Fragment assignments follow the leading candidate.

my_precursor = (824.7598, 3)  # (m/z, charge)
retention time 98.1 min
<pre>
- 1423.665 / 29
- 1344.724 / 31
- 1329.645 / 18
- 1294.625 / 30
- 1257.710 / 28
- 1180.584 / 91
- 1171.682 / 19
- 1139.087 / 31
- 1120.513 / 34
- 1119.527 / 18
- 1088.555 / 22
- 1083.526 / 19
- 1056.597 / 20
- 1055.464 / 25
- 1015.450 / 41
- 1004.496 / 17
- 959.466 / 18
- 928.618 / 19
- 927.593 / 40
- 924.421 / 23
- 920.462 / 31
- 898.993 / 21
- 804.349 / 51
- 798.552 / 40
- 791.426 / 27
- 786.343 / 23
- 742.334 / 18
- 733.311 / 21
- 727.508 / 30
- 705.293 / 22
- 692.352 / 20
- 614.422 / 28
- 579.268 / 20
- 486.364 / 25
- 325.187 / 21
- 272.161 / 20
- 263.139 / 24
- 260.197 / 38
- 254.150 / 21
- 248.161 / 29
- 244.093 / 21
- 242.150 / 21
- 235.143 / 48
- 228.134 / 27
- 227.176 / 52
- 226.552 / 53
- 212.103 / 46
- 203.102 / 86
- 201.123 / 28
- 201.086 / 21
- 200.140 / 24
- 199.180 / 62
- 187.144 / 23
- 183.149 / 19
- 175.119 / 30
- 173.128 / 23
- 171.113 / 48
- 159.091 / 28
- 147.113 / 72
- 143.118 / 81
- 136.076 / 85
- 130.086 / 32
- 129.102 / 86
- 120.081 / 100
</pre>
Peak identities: y1 +K 147.113 | y2 +I 260.197 | y3^2 +L 187.144 | y4 +L 486.364 | y5 +Q 614.422 | y6 +I 727.508 | y7 +A 798.552 | y8 +E 927.593 | y11 +SNE 1257.710 | y12 +S 1344.724 | b2 +AV 171.113 | b3 +G 228.134 | b8 733.311 | b9 +A 804.349 | b11 +PN 1015.450 | y1-18 129.102 | y1-17 130.086 | b9-18 786.343 | a2 143.118 | a3 200.140 | int(EGG) 244.093 | int(PNL) 325.187 | immonium F 120.081
Interpretation: AVGDEGGFAPNLSSNEEAIQLLIK
Conf.: firm
Modifications: none
Calculated monoisotopic mass: 2471.2544 Da
Explained intensity: 42%
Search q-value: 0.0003
Protein: Enolase (eno, H9UEN1)
Neutral mass: 2471.258 Da

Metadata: Sample origin: Fervidobacterium pennivorans DSM 9078. Experimental condition: strain: DSM 9078; genome: CP003260. Protease: trypsin. Spectra were acquired on Orbitrap Exploris 480.